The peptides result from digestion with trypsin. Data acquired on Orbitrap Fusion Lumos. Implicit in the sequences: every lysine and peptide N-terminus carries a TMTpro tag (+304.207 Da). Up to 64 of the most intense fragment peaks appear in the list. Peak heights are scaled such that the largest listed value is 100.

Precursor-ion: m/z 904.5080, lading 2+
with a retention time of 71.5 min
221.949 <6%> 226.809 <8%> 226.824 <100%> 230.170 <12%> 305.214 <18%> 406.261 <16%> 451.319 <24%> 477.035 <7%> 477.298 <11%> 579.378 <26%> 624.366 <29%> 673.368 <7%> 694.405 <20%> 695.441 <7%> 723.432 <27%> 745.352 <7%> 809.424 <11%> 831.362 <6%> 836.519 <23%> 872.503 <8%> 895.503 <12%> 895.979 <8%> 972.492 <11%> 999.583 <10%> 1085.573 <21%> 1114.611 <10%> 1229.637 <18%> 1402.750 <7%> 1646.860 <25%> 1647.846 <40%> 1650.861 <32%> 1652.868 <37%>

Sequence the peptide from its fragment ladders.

The uncharged mass of the precursor at m/z 904.5080 (2+) is 1807.001 Da.

y ladder, read from the C-terminal end, beginning with water plus a proton (19.018):
y1 451.319: +432.301 = K(+304.21)
y2 579.378: +128.059 = Q
y3 694.405: +115.027 = D
y4 809.424: +115.019 = D
y5 972.492: +163.068 = Y
y6 1085.573: +113.081 = L/I
y 1402.750: +317.177 = a gap (residues unknown)
What is left from the last y ion to MH+: 405.26 = T with the terminal +304.21

From a start of one proton (1.007), the b ions read from the N-terminal end:
b1 406.261: +405.254 = T with the terminal +304.21
b2 477.298: +71.037 = A
b3 624.366: +147.068 = F
b4 723.432: +99.066 = V
b5 836.519: +113.087 = L/I
b6 999.583: +163.064 = Y
b7 1114.611: +115.028 = D
b8 1229.637: +115.026 = D
Subtract the last b ion from the whole peptide (MH+, less water): 560.36 = a gap that fits K(+304.21) + Q (order open)

The peptide matched here is TAFVLYDDQK; its mass is calculated as 1807.001 Da. The masses do not tell L from I, so that choice is not read from the ladders.

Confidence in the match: 99%
Fragment matches:
ion	m/z
b3	624.366
b4	723.432
y2	579.378
y1	451.319
b5	836.519
y6	1085.573
y3	694.405
cleaved tag	305.214
b8	1229.637
b1	406.261
parent-H2O 2+	895.503
b2	477.298
y5	972.492
y4	809.424
b7	1114.611
b6	999.583
y9	1402.750
a4	695.441